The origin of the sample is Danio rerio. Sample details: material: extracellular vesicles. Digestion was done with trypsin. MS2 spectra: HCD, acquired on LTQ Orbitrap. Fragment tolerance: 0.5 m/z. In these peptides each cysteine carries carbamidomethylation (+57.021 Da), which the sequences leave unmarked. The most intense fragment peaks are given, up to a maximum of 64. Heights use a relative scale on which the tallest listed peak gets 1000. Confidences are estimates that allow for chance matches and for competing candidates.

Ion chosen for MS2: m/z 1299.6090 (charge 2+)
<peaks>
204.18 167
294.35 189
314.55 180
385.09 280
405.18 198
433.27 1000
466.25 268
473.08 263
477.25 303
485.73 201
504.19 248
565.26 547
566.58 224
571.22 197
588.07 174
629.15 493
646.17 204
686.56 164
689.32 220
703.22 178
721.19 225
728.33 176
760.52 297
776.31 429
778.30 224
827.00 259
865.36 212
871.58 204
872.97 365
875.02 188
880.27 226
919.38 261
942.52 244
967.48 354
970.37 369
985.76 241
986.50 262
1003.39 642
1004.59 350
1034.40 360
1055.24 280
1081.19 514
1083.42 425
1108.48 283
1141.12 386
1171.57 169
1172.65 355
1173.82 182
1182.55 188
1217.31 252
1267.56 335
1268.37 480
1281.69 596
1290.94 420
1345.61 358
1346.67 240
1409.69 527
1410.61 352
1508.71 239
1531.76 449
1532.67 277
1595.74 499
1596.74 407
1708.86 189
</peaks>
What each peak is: 294.35 y2; 466.25 y4; 629.15 y5; 728.33 y6; 865.36 y7; 1108.48 y9; 1409.69 y12; 1508.71 y13; 1595.74 y14; 1708.86 y15; 1034.40 y18²⁺; 1083.42 y19²⁺; 1141.12 y20²⁺; 433.27 b4; 776.31 b7; 1003.39 b9; 986.50 b9-NH3; 1171.57 b11-H2O; 405.18 a4; 504.19 a5; 1290.94 p-H2O²⁺; 1004.59 b9 isotope; 1410.61 y12 isotope; 1596.74 y14 isotope
Best match: VAFDVDENLSVETANEHVYATM[Oxidation]K [99%]
Chemical formula: C112H172N28O41S
Monoisotopic mass: 2597.1955 Da
Precursor mass error: +3.0 ppm
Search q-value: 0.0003
Species: Danio rerio
Measured neutral mass: 2597.203 Da
Residues whose order the peaks leave open: V1-F3, D6-E7, E12-A14, N15-E16, A20-T21, M22-K23